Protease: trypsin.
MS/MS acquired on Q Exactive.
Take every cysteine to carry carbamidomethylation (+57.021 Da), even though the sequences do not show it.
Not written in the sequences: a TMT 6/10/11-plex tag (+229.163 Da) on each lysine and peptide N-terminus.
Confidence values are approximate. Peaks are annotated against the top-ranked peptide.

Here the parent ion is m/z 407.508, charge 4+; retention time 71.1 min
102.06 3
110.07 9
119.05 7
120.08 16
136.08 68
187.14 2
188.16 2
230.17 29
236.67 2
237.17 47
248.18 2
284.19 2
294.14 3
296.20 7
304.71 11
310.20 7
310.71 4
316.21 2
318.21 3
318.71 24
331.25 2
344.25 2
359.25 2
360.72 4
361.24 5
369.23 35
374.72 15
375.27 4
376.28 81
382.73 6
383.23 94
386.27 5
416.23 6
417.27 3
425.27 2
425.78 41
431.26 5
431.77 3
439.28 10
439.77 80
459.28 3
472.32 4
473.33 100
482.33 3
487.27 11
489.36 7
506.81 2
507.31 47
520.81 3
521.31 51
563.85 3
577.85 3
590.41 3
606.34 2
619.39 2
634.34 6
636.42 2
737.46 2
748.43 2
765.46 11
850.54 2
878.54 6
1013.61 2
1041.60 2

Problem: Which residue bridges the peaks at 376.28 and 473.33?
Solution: The residue matching the gap of 97.05 is proline (P), residue mass 97.05.

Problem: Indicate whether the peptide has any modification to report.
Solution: Nope.

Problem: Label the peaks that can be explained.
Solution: 376.28: y1 +K; 473.33: y2 +P; 237.17: y2++; 386.27: b1 +R; 636.42: b3 +IH; 318.71: b3++; 765.46: b4 +E; 383.23: b4++; 878.54: b5 +L; 439.77: b5++; 1041.60: b6 +Y; 521.31: b6++; 577.85: b7++ +L; 359.25: y1-NH3; 482.33: b2-NH3; 619.39: b3-NH3; 310.20: b3-NH3++; 748.43: b4-NH3; 374.72: b4-NH3++; 431.26: b5-NH3++; 737.46: a4; 850.54: a5; 1013.61: a6; 102.06: imm(E); 110.07: imm(H); 136.08: imm(Y); 230.17: whole tag

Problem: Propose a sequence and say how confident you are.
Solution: RIHELYLPK
Est. probability: 99%

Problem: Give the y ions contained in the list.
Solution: y1 and y2.

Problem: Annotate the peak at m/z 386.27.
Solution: Assignment for m/z 386.27: b1, i.e. the first residue (R), charge 1+.